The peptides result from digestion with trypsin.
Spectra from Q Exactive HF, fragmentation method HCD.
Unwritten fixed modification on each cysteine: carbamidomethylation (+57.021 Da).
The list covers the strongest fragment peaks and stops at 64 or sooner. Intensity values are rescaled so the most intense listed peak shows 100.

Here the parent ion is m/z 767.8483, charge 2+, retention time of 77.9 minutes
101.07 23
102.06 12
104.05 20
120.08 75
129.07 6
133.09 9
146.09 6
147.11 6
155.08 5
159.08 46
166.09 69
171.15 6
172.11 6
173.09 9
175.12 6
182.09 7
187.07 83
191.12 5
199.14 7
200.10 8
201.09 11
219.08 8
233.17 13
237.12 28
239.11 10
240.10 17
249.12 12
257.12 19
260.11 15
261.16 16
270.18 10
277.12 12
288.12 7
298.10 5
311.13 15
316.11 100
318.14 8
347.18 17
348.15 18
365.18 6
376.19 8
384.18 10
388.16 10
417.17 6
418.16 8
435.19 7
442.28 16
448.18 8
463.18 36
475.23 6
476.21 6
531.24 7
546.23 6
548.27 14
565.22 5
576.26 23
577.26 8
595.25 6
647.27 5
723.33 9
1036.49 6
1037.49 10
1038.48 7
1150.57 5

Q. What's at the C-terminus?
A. Phenylalanine (F)

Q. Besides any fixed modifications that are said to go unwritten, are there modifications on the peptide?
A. Nope.

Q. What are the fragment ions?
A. y1 +F = 166.09, y2 +A = 237.12, y3 +Q = 365.18, b2 +DA = 187.07, b3 +E = 316.11, b4 +F = 463.18, b5 +L = 576.26, y3-NH3 = 348.15, y4-NH3 = 476.21, b3-H2O = 298.10, a2 = 159.08, a3 = 288.12, a4 = 435.19, a5 = 548.27, QA-CO internal = 172.11, AE-CO internal = 173.09, QA internal = 200.10, AE internal = 201.09, SM internal = 219.08, FL-CO internal = 233.17, FT internal = 249.12, QQ internal = 257.12, MQ internal = 260.11, FL internal = 261.16, EF internal = 277.12, MQQ internal = 388.16, TSMQ internal = 448.18, imm(Q) = 101.07, imm(E) = 102.06, imm(M) = 104.05, imm(F) = 120.08

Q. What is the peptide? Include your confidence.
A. DAEFLFTSMQQAF, high

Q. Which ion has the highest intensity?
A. m/z 316.11 is due to b3, that is, the first 3 residues (DAE), charge 1+.

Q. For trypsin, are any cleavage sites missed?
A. Missed sites: 0.

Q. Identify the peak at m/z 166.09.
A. The ion y1 gives the peak at m/z 166.09; it corresponds to the last residue (F), charge 1+.